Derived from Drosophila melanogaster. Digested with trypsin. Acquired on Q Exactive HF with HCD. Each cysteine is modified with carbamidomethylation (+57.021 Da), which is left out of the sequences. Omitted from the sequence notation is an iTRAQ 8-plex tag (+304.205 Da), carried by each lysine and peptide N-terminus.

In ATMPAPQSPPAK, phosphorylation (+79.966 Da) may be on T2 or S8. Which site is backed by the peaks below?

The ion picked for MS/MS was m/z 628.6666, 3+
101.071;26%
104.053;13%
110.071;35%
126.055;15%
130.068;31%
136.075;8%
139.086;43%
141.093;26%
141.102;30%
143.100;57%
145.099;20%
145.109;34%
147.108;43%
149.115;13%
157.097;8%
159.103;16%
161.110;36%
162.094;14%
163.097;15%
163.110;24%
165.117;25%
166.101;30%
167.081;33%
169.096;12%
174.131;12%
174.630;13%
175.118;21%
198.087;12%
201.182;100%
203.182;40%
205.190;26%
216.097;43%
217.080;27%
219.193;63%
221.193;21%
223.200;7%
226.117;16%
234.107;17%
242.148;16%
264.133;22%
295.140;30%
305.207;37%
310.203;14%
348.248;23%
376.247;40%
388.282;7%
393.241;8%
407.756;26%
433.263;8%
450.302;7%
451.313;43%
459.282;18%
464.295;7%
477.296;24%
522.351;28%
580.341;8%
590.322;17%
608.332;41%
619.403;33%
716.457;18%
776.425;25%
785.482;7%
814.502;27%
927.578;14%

The modification is assigned to S8: ATMPAPQS[Phospho]PPAK. Ion evidence (b2 at 477.296, b3 at 608.332 and b5 at 776.425) fits S8, not T2.

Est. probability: 99%
Ions assigned:
m/z 451.313: y1 +K
m/z 522.351: y2 +A
m/z 619.403: y3 +P
m/z 310.203: y3++
m/z 716.457: y4 +P
m/z 376.247: b1 +A
m/z 477.296: b2 +T
m/z 608.332: b3 +M
m/z 776.425: b5 +PA
m/z 785.482: y5-H3PO4
m/z 393.241: y5-H3PO4++
m/z 459.282: b2-H2O
m/z 590.322: b3-H2O
m/z 348.248: a1
m/z 580.341: a3
m/z 101.071: immonium Q
m/z 104.053: immonium M